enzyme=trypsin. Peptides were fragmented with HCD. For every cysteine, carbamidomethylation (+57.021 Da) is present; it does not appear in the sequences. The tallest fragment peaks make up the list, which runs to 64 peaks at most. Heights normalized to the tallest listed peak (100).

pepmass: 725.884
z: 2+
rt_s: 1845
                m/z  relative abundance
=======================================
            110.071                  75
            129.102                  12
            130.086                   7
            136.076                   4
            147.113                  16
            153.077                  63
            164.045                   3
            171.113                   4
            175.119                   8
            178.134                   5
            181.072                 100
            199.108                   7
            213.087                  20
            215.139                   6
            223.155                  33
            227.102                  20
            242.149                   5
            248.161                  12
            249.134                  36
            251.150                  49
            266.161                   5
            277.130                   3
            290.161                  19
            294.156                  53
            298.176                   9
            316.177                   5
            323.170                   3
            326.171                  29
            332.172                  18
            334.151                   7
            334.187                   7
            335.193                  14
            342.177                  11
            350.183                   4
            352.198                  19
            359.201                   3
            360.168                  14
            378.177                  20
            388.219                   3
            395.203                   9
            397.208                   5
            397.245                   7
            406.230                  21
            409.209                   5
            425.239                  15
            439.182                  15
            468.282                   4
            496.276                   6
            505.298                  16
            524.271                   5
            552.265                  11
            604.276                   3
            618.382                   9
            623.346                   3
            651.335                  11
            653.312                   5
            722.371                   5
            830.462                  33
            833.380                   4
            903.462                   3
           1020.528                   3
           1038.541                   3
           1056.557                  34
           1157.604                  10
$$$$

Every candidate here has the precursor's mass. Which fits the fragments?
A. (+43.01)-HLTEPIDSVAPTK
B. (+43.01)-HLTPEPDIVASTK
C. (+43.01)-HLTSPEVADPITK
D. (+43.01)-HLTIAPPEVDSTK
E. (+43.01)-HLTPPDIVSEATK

Best fit: B

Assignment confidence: firm, 99%
Interpreted peaks: Imm-H = 110.071; y1-H2O = 129.102; y1-NH3 = 130.086; y1 = 147.113; a1 = 153.077; internal VA = 171.113; b1 = 181.072; internal TP = 199.108; internal PD = 213.087; internal LT = 215.139; internal PE = 227.102; y2 = 248.161; a2 = 266.161; b2 = 294.156; internal PDI = 326.171; y3 = 335.193; y4-H2O = 388.219; b3 = 395.203; y4 = 406.230; internal PDIV = 425.239; internal PEPD = 439.182; internal PDIVA = 496.276; y5 = 505.298; internal PEPDI = 552.265; y6 = 618.382; internal PEPDIV = 651.335; y8 = 830.462; b7 = 833.380; y10-H2O = 1038.541; y10 = 1056.557; y11 = 1157.604